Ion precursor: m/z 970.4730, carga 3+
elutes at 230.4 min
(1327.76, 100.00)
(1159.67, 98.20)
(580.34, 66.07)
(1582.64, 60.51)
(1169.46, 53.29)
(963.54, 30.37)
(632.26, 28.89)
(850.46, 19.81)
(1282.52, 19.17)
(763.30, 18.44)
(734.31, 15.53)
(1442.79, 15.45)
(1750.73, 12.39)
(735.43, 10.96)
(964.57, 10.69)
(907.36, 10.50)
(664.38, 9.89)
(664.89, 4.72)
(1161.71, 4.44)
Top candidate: RSDGTDMGSFDLNADPAPVIDGFSLALK
Posterior probability: 90%
Mods: none
Monoisotopic mass: 2908.3913 Da
Precursor mass error: +2.0 ppm
Explained intensity: 97%
Bonds covered: 11 of 27
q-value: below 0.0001
Peak assignments: y11++ (580.34), b6 (632.26), y13++ (664.38), b14++ (734.31), y7 (735.43), b7 (763.30), y8 (850.46), b9 (907.36), y9 (963.54), y11 (1159.67), b11 (1169.46), b12 (1282.52), y13 (1327.76), y14 (1442.79), b15 (1582.64), b17 (1750.73)

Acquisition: Source organism: Pseudomonas putida KT2440. The sample: strain: PaW85 (KT2440 isogenic); material: whole cells; genotype: truA deletion; medium: M9 glucose + casamino acids; time: mid-log phase. Peptides were produced with trypsin as the protease. Instrument of acquisition: LTQ Orbitrap XL.